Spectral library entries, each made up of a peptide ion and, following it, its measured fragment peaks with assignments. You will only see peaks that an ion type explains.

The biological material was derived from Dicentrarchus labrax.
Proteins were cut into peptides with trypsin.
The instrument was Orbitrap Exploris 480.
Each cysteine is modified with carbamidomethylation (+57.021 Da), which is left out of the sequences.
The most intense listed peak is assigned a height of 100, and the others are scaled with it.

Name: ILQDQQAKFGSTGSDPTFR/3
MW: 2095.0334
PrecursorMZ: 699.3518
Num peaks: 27
120.081 19 F immonium
175.119 14 y_1
199.180 66 a_2
200.139 26 int(AK)
227.175 21 b_2
242.150 8 int(LQ)
244.093 12 int(QD)
372.149 12 int(QDQ)
520.287 100 y_4
635.314 6 y_5
650.319 9 y_12++
722.347 8 y_6
779.368 26 y_7
805.386 10 y_15-NH3++
813.897 8 y_15++
871.411 17 y_16++
880.415 14 y_8
926.436 8 y_17-H2O++
926.931 22 y_17-NH3++
935.439 21 y_17++
967.447 10 y_9
991.981 10 y_18++
992.485 14 y_18++ M+1
1024.470 30 y_10
1171.538 31 y_11
1299.629 10 y_12
1370.670 7 y_13
Reliability: 0.99

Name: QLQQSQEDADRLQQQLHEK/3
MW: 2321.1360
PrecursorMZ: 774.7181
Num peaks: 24
214.155 67 a_2
224.139 24 b_2-H2O
225.123 28 b_2-NH3
242.150 35 b_2
257.125 13 int(QQ)
276.156 13 y_2
353.182 54 b_3-NH3
370.208 22 b_3
413.215 32 y_3
683.359 29 y_11++
740.880 26 y_12++
768.717 100 precursor-H2O+++
805.400 37 y_13++
860.922 18 y_14-NH3++
869.430 30 y_14++
903.933 17 y_15-H2O++
904.432 22 y_15-NH3++
912.946 98 y_15++
946.471 13 b_16-H2O++
967.968 17 y_16-H2O++
968.462 60 y_16-NH3++
976.975 49 y_16++
1032.495 52 y_17-NH3++
1041.008 48 y_17++
Reliability: 0.99

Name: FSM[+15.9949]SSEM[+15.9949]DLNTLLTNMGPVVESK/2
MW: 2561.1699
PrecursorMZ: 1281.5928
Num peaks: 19
120.081 12 F immonium
129.103 13 y_1-H2O
234.145 31 y_2
345.178 31 y_3-H2O
363.188 36 y_3
382.143 12 b_3
462.256 36 y_4
658.378 53 y_6
715.399 100 y_7
846.442 34 y_8
960.486 47 y_9
1060.389 11 b_9
1061.533 84 y_10
1174.630 70 y_11
1287.697 37 y_12
1388.737 47 y_13
1502.792 42 y_14
1615.856 15 y_15
1730.905 18 y_16
Reliability: 0.99